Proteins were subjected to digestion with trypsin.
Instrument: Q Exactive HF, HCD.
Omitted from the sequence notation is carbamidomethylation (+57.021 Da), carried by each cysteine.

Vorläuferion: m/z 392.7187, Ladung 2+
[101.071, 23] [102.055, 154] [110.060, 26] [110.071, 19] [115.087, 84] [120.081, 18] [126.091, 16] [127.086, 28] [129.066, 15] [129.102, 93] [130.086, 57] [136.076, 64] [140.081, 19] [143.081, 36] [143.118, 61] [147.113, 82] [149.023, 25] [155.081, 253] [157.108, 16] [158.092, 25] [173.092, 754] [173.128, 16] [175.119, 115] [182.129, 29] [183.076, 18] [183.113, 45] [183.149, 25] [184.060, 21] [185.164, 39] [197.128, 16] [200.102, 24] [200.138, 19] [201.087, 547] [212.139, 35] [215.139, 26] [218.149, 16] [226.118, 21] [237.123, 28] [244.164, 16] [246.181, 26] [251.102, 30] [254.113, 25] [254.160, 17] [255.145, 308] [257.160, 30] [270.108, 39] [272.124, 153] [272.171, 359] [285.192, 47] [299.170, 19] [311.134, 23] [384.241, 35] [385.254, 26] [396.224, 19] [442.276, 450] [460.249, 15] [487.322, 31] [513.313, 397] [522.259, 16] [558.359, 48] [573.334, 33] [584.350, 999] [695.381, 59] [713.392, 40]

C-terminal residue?
That is arginine (R).

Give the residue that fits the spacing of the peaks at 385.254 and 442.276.
For a gap of 57.022, the match is glycine (G), with residue mass 57.021.

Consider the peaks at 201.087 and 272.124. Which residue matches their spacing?
The interval measures 71.037 and matches alanine (A), residue mass 71.037.

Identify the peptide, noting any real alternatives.
AEAAGIPR
Match probability: 0.99

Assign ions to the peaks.
| m/z | ion |
|---|---|
| 584.350 | y6 |
| 173.092 | a2 |
| 201.087 | b2 |
| 442.276 | y4 |
| 513.313 | y5 |
| 272.171 | y2 |
| 255.145 | y2-17 |
| 102.055 | imm E |
| 272.124 | b3 |
| 175.119 | y1 |
| 115.087 | internal AA-28 |
| 695.381 | y7-18 |
| 713.392 | y7 |
| 143.081 | internal AA |
| 257.160 | y5^2+ |
| 385.254 | y3 |
| 254.113 | b3-18 |
| 158.092 | y1-17 |
| 200.102 | internal AAG |
| 101.071 | internal AG-28 |
| 183.076 | b2-18 |
| 254.160 | y2-18 |
| 157.108 | y1-18 |
| 129.066 | internal AG |

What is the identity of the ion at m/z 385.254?
Ion y3 is the peak at m/z 385.254: the last 3 residues (IPR), charge 1+.

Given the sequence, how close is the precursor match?
theoretical_mz=392.7192; error=-1.3 ppm.